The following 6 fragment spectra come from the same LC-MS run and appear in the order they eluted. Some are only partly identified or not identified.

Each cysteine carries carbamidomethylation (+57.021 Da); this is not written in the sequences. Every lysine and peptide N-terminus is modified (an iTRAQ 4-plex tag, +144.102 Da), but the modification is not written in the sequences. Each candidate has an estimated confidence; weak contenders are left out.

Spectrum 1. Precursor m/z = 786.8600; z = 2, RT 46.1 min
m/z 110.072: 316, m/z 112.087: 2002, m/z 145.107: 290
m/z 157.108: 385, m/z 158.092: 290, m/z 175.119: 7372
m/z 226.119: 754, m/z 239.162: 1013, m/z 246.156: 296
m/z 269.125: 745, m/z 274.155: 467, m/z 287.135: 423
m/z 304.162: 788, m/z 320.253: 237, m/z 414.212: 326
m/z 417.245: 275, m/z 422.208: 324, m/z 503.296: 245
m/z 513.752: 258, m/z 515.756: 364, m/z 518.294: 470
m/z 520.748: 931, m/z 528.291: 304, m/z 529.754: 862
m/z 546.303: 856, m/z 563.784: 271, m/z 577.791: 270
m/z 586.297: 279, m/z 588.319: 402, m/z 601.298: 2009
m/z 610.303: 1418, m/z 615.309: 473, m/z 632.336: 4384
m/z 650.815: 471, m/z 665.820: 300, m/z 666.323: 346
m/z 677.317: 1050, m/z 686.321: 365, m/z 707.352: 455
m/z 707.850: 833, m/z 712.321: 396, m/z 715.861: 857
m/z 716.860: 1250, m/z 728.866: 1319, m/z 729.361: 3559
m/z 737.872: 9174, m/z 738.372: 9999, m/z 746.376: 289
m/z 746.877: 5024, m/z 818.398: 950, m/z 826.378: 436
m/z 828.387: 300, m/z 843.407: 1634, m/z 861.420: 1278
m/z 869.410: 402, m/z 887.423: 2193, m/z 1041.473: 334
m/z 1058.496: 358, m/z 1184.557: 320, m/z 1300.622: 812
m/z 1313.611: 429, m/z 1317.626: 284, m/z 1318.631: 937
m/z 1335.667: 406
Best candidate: EGTRS(+79.97)ADNTLER
Confidence in the match: 98%
Other candidates: none in contention
Calculated monoisotopic mass: 1571.7063 Da
Cleavages seen: 8 of 11
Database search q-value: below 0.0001
From protein: Membrane-associated guanylate kinase, WW and PDZ domain-containing protein 1 (Magi1, Q6RHR9)
Assigned peaks: 738.372 -> prec-H3PO4++ iso1, 737.872 -> prec-H3PO4++, 175.119 -> y1, 632.336 -> y5, 887.423 -> y8-H3PO4, 601.298 -> y11-H3PO4++, 112.087 -> imm R-NH3, 843.407 -> b7-H3PO4, 818.398 -> y7, 529.754 -> b9-H3PO4++, 1300.622 -> b11-H3PO4, 304.162 -> y2, 615.309 -> y5-NH3, 650.815 -> b11-H3PO4++, 518.294 -> y4, 274.155 -> b1, 287.135 -> y2-NH3, 588.319 -> b4, 157.108 -> y1-H2O, 1058.496 -> b9-H3PO4, 414.212 -> b3-H2O, 422.208 -> b7-H3PO4++, 246.156 -> a1, 158.092 -> y1-NH3, 586.297 -> b10-H3PO4++, 417.245 -> y3

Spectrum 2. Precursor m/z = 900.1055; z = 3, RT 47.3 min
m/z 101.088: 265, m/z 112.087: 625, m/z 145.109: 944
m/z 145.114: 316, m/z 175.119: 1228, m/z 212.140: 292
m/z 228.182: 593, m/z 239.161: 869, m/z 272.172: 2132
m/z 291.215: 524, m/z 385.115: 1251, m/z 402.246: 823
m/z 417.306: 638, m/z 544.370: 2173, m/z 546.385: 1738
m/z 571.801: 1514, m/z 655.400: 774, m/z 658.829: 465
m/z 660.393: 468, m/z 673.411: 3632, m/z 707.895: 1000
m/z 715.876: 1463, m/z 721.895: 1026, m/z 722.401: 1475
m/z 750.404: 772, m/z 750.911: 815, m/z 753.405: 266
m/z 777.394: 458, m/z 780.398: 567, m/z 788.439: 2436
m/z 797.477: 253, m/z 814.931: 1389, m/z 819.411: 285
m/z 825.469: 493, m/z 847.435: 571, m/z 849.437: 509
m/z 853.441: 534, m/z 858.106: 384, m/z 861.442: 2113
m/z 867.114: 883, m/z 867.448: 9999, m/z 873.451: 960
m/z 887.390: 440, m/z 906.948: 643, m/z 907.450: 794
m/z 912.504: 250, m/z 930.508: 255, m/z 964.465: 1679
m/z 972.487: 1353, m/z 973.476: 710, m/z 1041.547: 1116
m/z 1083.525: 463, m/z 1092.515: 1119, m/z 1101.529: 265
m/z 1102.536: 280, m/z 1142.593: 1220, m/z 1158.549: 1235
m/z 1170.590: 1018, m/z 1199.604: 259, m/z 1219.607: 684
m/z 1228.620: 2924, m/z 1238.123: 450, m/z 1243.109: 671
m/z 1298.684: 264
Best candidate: KSSSFSEEKGES(+79.97)DDEKPR
Confidence in the match: 99%
Other candidates: none in contention
Calculated monoisotopic mass: 2697.2982 Da
Cleavages seen: 13 of 17
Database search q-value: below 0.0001
From protein: Apoptotic chromatin condensation inducer in the nucleus (Acin1, Q9JIX8)
Assigned peaks: 867.448 -> prec-H3PO4+++, 673.411 -> y4, 788.439 -> y5, 544.370 -> y3, 272.172 -> y2, 964.465 -> b14-H3PO4++, 722.401 -> b9++ iso1, 715.876 -> y10-H3PO4++, 814.931 -> b11++, 972.487 -> y7-H3PO4, 1158.549 -> y9-H3PO4, 175.119 -> y1, 1142.593 -> a8, 1092.515 -> y17-H3PO4++, 1041.547 -> b7, 721.895 -> b9++, 1170.590 -> b8, 145.109 -> whole tag, 402.246 -> int(EK), 750.911 -> b10++ iso1, 907.450 -> b13-H3PO4++ iso1, 655.400 -> y4-H2O, 750.404 -> b10++, 906.948 -> b13-H3PO4++, 417.306 -> b1, 112.087 -> imm R-NH3, 780.398 -> y11-H3PO4++, 849.437 -> b12-H3PO4++, 825.469 -> b5, 660.393 -> b4-H2O, 1102.536 -> y8-H3PO4 iso1, 1101.529 -> y8-H3PO4, 797.477 -> a5, 912.504 -> b6

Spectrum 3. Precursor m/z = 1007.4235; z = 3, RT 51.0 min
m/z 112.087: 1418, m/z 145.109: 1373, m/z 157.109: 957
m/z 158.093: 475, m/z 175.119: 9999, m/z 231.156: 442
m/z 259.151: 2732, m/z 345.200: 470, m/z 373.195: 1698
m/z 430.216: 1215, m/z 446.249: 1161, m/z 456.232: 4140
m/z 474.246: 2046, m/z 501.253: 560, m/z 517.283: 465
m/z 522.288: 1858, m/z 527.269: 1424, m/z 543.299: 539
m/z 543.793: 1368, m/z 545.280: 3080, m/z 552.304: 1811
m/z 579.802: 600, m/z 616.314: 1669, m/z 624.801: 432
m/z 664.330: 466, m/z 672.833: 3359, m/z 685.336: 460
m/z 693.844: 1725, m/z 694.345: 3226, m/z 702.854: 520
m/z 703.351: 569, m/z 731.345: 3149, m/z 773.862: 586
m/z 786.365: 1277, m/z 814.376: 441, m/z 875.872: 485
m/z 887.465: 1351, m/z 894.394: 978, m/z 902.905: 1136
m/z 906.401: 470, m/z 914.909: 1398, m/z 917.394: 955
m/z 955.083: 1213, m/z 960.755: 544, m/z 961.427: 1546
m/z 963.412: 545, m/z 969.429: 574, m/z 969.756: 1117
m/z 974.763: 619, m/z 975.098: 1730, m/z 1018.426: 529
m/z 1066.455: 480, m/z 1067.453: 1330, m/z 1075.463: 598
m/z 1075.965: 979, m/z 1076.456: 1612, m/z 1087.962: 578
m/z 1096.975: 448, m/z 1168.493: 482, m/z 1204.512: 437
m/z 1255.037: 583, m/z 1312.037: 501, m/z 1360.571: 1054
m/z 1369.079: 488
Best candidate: NNTAADTEDEESDGEDRGGGTSGS(+79.97)LRR
Confidence in the match: 30%
Other candidates: NNTAADTEDEESDGEDRGGGTS(+79.97)GSLRR [30%]; NNTAADTEDEESDGEDRGGGT(+79.97)SGSLRR [15%]; NNTAADTEDEES(+79.97)DGEDRGGGTSGSLRR [15%]
The site of the modification is ambiguous.
From protein: Nipped-B-like protein (Nipbl, Q6KCD5)
Assigned peaks, assuming the first: 175.119 -> y1, 456.232 -> b3-H2O, 731.345 -> b6, 545.280 -> b4, 259.151 -> b1, 474.246 -> b3, 975.098 -> prec-H3PO4+++ iso1, 693.844 -> y14-H3PO4++, 373.195 -> b2, 616.314 -> b5, 1076.456 -> b9, 961.427 -> b8, 527.269 -> b4-H2O, 112.087 -> imm R-NH3, 145.109 -> whole tag, 446.249 -> a3, 157.109 -> y1-H2O, 974.763 -> prec-H3PO4+++, 703.351 -> a6, 543.299 -> y11-H3PO4++, 158.093 -> y1-NH3, 345.200 -> a2, 517.283 -> a4, 231.156 -> a1, 814.376 -> b7-H2O

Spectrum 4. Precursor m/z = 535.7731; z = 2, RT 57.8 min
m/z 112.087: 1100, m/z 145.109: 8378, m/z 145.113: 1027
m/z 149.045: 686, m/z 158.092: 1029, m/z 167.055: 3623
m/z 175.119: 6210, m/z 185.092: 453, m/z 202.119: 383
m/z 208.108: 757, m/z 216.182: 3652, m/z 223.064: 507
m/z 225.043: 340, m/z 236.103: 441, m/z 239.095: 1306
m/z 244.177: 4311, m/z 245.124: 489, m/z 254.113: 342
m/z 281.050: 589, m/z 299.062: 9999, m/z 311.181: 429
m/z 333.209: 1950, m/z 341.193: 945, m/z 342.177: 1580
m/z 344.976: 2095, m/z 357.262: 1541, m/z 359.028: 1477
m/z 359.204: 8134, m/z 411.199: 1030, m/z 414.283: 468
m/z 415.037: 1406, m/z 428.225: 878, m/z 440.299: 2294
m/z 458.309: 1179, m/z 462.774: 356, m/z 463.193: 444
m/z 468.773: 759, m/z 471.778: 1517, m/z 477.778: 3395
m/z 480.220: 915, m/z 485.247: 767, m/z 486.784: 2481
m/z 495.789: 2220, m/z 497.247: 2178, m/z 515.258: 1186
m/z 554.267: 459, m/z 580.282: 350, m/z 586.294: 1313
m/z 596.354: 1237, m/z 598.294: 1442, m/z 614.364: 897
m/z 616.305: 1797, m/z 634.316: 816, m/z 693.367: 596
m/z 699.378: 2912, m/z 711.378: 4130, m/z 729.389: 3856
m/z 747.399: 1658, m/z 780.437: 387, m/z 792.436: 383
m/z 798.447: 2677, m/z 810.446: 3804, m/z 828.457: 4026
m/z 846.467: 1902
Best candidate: VLTSS(+79.97)PSR
Confidence in the match: 95%
Other candidates: none in contention
Calculated monoisotopic mass: 1069.5291 Da
Cleavages seen: 5 of 7
From protein: Pleckstrin homology-like domain family B member 1 (Phldb1, Q6PDH0)
Assigned peaks: 145.109 -> whole tag, 359.204 -> y3, 175.119 -> y1, 244.177 -> b1, 729.389 -> y7-H3PO4, 216.182 -> a1, 798.447 -> b7-H3PO4, 486.784 -> prec-H3PO4++, 440.299 -> b3-H2O, 616.305 -> y6-H3PO4, 342.177 -> y3-NH3, 357.262 -> b2, 515.258 -> y5-H3PO4, 458.309 -> b3, 112.087 -> imm R-NH3, 158.092 -> y1-NH3, 341.193 -> y3-H2O, 614.364 -> b5-H3PO4, 428.225 -> y4-H3PO4, 245.124 -> y2-NH3

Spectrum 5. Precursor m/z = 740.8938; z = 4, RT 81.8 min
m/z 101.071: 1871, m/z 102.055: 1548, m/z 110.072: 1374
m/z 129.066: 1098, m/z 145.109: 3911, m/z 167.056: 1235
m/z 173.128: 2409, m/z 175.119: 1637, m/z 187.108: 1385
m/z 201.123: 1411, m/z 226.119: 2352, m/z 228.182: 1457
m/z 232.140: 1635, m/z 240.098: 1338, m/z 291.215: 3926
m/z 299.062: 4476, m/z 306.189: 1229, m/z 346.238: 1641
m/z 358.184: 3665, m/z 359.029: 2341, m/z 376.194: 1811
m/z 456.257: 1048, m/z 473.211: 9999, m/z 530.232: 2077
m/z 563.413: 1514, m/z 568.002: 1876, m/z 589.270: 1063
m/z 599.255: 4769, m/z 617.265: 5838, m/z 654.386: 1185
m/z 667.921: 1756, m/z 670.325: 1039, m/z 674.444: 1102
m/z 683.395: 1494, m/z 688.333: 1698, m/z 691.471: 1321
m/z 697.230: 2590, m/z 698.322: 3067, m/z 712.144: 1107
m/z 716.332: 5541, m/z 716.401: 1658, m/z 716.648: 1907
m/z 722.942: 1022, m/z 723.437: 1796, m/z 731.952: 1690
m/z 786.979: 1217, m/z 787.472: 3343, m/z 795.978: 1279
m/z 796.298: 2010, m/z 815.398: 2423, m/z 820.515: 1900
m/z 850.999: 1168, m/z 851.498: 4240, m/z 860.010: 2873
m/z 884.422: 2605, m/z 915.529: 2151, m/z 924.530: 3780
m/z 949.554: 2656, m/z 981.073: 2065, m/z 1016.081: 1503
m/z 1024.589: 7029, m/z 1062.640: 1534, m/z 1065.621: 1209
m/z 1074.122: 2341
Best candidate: AQPAEEETLSQAPKNEEEQKK
Confidence in the match: 90%
Other candidates: none in contention
Calculated monoisotopic mass: 2959.5586 Da
Cleavages seen: 5 of 20
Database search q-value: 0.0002
From protein: Rho guanine nucleotide exchange factor 25 (Arhgef25, Q9CWR0)
Assigned peaks: 291.215 -> y1, 145.109 -> whole tag, 949.554 -> y5, 820.515 -> y4, 101.071 -> imm Q, 346.238 -> y3++, 102.055 -> imm E, 563.413 -> y2, 691.471 -> y3, 674.444 -> y3-NH3

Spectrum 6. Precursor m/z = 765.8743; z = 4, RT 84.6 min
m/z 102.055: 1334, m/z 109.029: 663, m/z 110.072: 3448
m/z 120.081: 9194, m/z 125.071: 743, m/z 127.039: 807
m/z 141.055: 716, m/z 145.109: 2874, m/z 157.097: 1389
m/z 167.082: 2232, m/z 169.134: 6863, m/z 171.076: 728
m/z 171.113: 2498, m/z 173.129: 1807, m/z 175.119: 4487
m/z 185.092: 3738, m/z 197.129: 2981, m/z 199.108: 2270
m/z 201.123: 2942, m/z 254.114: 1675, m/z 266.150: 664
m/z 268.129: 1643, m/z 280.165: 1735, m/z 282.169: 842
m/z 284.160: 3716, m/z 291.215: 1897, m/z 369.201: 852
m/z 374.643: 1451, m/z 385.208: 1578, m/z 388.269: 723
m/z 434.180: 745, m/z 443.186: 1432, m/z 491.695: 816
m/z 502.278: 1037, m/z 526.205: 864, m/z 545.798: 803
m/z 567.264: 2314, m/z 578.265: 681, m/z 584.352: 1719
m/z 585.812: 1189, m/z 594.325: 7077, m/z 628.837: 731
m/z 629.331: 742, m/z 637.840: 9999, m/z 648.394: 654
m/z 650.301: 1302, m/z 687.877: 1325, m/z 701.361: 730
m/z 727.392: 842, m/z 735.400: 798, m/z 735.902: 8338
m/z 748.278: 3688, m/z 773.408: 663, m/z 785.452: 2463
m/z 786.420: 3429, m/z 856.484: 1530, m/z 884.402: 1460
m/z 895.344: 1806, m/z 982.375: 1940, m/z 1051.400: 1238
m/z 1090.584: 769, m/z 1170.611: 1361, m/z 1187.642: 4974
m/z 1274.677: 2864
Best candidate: HSS(+79.97)ETFSSTTTVTPVSPSFAHNSKR
Confidence in the match: 90%
Other candidates: HS(+79.97)SETFSSTTTVTPVSPSFAHNSKR [5%]
The site of the modification is ambiguous.
Calculated monoisotopic mass: 3059.4593 Da
Cleavages seen: 12 of 24
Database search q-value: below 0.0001
From protein: Insulin receptor substrate 2 (Irs2, P81122)
Assigned peaks, assuming the first: 637.840 -> y10++, 120.081 -> imm F, 735.902 -> y12++, 594.325 -> y9++, 169.134 -> int(PV-CO), 1187.642 -> y9, 175.119 -> y1, 185.092 -> int(SP), 284.160 -> int(PVS), 748.278 -> b5-H2O, 110.072 -> imm H, 786.420 -> y13++, 197.129 -> int(PV), 201.123 -> int(TV), 145.109 -> whole tag, 1274.677 -> y10, 171.113 -> int(TP-CO), 785.452 -> y5, 567.264 -> b4-H3PO4, 199.108 -> int(TP), 167.082 -> int(SP-H2O), 982.375 -> b7-H2O, 173.129 -> int(TV-CO), 895.344 -> b6-H2O, 385.208 -> int(TPVS), 856.484 -> y6, 374.643 -> b5-H2O++, 157.097 -> int(SP-CO), 1170.611 -> y9-NH3, 102.055 -> imm E, 585.812 -> y9-NH3++, 502.278 -> y7++, 369.201 -> b2, 727.392 -> y12-NH3++, 282.169 -> b1, 491.695 -> b7-H2O++, 545.798 -> y8++, 1090.584 -> y8, 629.331 -> y10-NH3++, 628.837 -> y10-H2O++, 266.150 -> int(PVS-H2O), 648.394 -> y4

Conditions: Sample origin: Mus musculus. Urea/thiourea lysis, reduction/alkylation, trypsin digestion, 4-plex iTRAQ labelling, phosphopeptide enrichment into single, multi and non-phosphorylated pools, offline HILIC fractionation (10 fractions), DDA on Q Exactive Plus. Recorded for this sample: material: primary astrocytes; extract: singly phosphorylated peptides; fraction: 2. The peptides come from proteins digested with trypsin.